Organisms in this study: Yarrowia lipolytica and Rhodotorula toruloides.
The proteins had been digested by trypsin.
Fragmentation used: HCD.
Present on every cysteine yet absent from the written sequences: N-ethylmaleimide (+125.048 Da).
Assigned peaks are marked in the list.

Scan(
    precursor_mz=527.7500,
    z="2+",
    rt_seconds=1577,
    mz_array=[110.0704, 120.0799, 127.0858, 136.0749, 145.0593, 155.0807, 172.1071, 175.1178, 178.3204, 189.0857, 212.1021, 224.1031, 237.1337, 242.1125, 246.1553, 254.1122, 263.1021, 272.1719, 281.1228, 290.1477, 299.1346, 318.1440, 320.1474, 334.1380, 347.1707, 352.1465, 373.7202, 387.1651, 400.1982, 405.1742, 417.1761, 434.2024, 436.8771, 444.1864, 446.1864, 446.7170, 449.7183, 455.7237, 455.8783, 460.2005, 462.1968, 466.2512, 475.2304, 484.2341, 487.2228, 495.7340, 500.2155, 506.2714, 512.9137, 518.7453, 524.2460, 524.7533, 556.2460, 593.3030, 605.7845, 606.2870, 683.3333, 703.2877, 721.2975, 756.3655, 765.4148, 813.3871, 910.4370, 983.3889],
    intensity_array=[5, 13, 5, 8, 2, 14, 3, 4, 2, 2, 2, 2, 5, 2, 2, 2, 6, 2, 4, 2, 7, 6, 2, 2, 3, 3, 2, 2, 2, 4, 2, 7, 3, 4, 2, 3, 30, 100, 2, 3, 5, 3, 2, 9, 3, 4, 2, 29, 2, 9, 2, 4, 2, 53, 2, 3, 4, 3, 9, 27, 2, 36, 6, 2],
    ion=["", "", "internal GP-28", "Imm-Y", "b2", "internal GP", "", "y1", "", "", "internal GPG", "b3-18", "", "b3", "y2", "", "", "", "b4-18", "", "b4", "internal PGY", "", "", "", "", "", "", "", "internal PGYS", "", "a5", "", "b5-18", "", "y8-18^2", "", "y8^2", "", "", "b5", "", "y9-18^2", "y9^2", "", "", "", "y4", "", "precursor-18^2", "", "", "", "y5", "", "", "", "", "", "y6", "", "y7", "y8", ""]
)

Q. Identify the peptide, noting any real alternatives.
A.
- SGPGYSPYAR, probability 99%